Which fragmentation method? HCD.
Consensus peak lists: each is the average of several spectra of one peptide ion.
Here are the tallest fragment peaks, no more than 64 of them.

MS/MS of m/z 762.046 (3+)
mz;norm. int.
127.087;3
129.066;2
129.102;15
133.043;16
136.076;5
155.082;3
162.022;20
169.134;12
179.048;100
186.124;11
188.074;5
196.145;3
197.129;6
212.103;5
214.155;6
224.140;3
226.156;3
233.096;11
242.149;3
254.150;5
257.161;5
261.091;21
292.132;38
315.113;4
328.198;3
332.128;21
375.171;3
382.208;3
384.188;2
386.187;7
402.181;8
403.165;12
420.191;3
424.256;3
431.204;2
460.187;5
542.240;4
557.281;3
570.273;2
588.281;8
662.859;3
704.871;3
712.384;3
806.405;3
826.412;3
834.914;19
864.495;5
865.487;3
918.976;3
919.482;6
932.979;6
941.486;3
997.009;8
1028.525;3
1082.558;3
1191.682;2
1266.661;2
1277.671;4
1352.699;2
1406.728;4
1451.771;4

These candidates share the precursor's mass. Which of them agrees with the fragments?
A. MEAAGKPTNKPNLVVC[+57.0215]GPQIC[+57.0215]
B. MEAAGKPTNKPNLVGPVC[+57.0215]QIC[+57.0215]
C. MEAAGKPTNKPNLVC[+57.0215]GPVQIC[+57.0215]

Option C, MEAAGKPTNKPNLVC[+57.0215]GPVQIC[+57.0215]. Matched b and y fragment ions: 14 for A, 14 for B and 16 for C.

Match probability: 0.99
Labelled peaks: y1 179.048 | y2 292.132 | b3 332.128 | b2 261.091 | b16(2+) 834.914 | Imm-C(cam) 133.043 | b4 403.165 | int(PV-28) 169.134 | a2 233.096 | int(GK) 186.124 | y3-18 402.181 | b6 588.281 | b19(2+) 997.009 | int(PV) 197.129 | b18(2+) 932.979 | int(QI-28) 214.155 | int(AGK) 257.161 | b5 460.187 | int(GPV) 254.150 | int(PN) 212.103 | b14 1451.771 | int(C[+57.0215]GP) 315.113 | int(GP) 155.082 | int(GPVQ) 382.208 | int(GP-28) 127.087 | y17(2+) 941.486 | int(PNLV) 424.256 | int(AAGK) 328.198 | a4 375.171 | b10 1028.525 | int(QI) 242.149 | b15(2+) 806.405 | int(KP) 226.156 | y3 420.191 | b13 1352.699 | int(AG) 129.066 | b6-18 570.273